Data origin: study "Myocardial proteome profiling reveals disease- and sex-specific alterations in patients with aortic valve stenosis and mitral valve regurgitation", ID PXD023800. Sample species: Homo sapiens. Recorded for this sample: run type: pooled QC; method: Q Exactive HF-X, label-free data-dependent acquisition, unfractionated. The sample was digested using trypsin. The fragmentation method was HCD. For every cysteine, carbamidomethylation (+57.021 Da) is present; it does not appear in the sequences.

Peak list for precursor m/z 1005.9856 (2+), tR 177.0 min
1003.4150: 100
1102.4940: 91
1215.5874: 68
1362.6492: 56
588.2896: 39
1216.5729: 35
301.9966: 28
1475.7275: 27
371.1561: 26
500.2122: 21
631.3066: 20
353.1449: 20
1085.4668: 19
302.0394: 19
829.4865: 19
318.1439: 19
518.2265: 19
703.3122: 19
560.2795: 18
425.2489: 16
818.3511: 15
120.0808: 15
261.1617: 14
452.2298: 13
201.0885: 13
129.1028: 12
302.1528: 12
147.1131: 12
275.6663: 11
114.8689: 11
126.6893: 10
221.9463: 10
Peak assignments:
mz,ion
147.11,y1 +K
588.29,y4 +HNW[Trp->Kynurenin]
703.31,y5 +D
818.35,y6 +D
1003.42,y8 +GQ
1102.49,y9 +V
1215.59,y10 +L
1362.65,y11 +F
1475.73,y12 +L
201.09,b2 +AE
129.10,y1-H2O
1085.47,y9-NH3
371.16,b4-H2O
518.23,b5-H2O
631.31,b6-H2O
261.16,internal-FL
120.08,immonium F
Likeliest peptide: AESTFLFLVGQDDHNW[Trp->Kynurenin]K
Confidence in the match: fairly confident
Alternatives: -
Calculated mass: 2009.9483 Da
Error: +4.1 ppm
Matched intensity: 68%
Order not shown by the fragments: A1-E2, S3-F5, G10-Q11, H14-W16